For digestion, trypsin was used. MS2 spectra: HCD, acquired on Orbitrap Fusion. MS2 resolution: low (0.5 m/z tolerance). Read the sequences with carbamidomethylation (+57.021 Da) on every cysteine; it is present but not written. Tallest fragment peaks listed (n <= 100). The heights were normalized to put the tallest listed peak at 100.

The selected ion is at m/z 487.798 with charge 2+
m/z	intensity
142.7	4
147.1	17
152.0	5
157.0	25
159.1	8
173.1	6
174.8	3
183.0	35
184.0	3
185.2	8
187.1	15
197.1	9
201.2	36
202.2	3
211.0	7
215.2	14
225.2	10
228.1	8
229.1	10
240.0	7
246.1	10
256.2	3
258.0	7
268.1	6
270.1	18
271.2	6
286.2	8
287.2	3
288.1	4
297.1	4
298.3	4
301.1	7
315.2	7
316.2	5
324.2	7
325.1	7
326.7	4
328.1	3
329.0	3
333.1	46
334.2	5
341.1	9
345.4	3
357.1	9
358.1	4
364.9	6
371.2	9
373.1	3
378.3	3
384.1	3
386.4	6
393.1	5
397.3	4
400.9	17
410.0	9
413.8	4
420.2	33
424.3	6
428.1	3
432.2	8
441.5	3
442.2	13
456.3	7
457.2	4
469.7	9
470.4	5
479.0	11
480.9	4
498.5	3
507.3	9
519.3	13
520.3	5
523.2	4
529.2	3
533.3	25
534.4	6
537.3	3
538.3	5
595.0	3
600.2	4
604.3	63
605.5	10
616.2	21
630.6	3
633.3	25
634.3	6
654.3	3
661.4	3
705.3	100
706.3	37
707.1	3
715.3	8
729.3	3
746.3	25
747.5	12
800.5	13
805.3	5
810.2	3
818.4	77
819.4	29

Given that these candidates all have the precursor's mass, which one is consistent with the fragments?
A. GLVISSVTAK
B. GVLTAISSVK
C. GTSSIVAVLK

The answer is GVLTAISSVK, option B.

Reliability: confident
Fragment annotation: y1 at 147.1; b2 at 157.0; y2-H2O at 228.1; y2-NH3 at 229.1; y2 at 246.1; b3 at 270.1; y3 at 333.1; b4 at 371.2; y8²⁺ at 410.0; y4 at 420.2; b5 at 442.2; prec-H2O²⁺ at 479.0; y5 at 533.3; y5 isotope at 534.4; b6-H2O at 537.3; y6 at 604.3; y6 isotope at 605.5; y7 at 705.3; y7 isotope at 706.3; b8 at 729.3; y8-H2O or a9 at 800.5; y8 at 818.4; y8 isotope at 819.4